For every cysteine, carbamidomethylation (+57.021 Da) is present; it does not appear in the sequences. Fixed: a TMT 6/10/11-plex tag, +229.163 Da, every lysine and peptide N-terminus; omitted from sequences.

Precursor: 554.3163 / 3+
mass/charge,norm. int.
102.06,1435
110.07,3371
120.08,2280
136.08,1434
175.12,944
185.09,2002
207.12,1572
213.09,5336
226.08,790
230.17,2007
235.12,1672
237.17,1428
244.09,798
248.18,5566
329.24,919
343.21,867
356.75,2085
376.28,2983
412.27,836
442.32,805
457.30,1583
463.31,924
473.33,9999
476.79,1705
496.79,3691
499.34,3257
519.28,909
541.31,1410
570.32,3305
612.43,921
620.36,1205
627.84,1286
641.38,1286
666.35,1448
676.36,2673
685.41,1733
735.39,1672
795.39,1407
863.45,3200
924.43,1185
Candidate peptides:
1) NLYDQIPDPK (99%)
Formula: C70[13C]8H123N15[15N]2O22; Theoretical neutral mass: 1659.9238 Da; Explained intensity: 33%; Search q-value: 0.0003; From protein: NADH-quinone oxidoreductase subunit NuoB (nuoB, A0A6M4X5I3); Residues: 76-85; Order not shown by the fragments: N1-L2, P7-D8
Fragment annotation: y2+ = 473.33 | b5+ = 863.45 | y1+ = 376.28 | cleaved tag = 230.17 | y4+ = 685.41 | b4+ = 735.39 | b2+ = 457.30 | imm. Y = 136.08 | y2++ = 237.17 | b3+ = 620.36 | y4++ = 343.21

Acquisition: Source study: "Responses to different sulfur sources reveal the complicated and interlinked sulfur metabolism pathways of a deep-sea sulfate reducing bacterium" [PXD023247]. This sample is of Oceanidesulfovibrio marinus origin. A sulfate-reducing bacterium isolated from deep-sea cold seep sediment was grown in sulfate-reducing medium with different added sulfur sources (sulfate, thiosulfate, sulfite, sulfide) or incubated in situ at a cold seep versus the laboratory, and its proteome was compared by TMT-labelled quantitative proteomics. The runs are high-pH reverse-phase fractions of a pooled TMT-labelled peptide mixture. The sample: run type: fraction series; strain: CS1; material: cells. The proteins underwent trypsin digestion. The peptide ions were fragmented by HCD; the mass spectrometer was Q Exactive Plus.